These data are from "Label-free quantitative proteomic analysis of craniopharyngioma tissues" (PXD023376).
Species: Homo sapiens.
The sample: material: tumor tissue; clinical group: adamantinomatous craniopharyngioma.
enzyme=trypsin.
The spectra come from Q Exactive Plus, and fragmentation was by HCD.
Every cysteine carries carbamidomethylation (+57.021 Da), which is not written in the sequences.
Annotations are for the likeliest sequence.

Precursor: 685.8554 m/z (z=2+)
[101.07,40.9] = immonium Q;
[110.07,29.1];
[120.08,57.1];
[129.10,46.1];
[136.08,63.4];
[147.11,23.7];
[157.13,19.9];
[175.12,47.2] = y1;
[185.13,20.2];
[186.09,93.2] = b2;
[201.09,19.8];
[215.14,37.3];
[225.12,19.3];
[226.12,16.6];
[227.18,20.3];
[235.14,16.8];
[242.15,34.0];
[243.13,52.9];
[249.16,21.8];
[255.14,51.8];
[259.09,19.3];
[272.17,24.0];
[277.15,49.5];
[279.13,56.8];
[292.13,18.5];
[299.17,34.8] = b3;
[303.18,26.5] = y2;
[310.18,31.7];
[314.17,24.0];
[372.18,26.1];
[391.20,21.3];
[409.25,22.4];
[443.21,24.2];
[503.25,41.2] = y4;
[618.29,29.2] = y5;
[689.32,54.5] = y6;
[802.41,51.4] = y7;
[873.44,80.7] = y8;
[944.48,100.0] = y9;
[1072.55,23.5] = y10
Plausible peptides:
1. ANLQAAIADAEQR [firm]
PTMs: none | Elemental formula: C56H95N19O21 | Calculated mass: 1369.6950 Da | Share of listed intensity explained: 42% | Backbone bonds with an ion: 10 of 12